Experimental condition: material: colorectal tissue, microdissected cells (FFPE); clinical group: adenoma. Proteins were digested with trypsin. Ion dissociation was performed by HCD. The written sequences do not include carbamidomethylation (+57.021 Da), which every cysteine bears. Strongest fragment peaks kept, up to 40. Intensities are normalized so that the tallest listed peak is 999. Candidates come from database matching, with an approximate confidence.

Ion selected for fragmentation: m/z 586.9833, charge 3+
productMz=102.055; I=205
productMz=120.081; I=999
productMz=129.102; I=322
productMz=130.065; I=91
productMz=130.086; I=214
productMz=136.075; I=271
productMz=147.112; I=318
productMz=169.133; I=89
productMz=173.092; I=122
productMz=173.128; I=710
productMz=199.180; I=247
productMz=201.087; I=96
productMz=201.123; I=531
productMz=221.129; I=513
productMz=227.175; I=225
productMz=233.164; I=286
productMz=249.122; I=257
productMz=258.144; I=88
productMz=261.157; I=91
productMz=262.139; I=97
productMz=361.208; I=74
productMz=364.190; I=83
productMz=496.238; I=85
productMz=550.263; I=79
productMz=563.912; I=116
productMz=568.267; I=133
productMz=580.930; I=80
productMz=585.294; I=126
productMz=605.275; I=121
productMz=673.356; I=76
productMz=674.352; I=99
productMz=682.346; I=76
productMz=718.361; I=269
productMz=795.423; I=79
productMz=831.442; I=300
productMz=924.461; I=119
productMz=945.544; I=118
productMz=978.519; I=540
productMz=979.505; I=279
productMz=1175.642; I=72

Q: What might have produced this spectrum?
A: TVGVNNPVFLLDEVDK (0.99)

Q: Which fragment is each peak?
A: 147.112 is y1, 262.139 is y2, 361.208 is y3, 605.275 is y5, 718.361 is y6, 831.442 is y7, 978.519 is y8, 201.123 is b2, 258.144 is b3, 585.294 is b6, 682.346 is b7, 129.102 is y1-H2O, 130.086 is y1-NH3, 568.267 is b6-NH3, 173.128 is a2, 199.180 is int. LL-CO, 227.175 is int. LL, 233.164 is int. FL-CO, 261.157 is int. FL, 102.055 is immonium E, 120.081 is immonium F

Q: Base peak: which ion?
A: m/z 120.081 = immonium F; the immonium ion of phenylalanine.

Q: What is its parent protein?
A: Lon protease homolog 2, peroxisomal (LONP2, Q86WA8), residues 431 to 446.

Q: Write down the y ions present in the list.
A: y1, y2, y3, y5, y6, y7 and y8.

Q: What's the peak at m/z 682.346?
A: The signal at m/z 682.346 corresponds to b7, namely the first 7 residues (TVGVNNP), charge 1+.